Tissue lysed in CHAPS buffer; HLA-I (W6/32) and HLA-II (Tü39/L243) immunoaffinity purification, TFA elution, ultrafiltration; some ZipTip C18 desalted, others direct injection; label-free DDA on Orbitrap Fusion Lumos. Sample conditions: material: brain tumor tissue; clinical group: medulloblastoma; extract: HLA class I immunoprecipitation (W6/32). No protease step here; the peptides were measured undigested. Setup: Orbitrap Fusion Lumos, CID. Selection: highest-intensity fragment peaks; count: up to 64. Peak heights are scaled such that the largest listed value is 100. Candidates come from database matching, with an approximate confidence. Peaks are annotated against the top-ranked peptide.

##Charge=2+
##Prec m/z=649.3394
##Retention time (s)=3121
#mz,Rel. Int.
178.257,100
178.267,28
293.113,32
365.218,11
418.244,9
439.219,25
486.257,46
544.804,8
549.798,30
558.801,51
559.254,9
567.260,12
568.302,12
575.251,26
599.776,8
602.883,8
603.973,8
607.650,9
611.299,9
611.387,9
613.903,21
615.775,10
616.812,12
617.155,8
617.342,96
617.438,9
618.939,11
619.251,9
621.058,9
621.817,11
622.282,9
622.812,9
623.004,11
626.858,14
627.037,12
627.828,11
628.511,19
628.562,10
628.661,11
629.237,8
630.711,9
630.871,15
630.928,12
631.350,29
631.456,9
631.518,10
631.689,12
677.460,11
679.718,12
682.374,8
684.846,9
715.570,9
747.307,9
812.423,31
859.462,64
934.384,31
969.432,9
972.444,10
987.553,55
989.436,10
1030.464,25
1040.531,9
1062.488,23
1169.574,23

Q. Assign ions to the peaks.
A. 293.113: y2-H2O, 439.219: y3, 486.257: b4, 549.798: b9-H2O 2+, 558.801: b9 2+, 617.342: p-CH4SO 2+, 682.374: b6-CH4SO, 812.423: y6, 859.462: b7, 987.553: b8, 1040.531: y8, 1169.574: y9

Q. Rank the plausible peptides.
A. KEIDM[Oxidation]LLKEY
Estimated confidence: 99%

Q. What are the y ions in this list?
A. y3, y6, y8 and y9.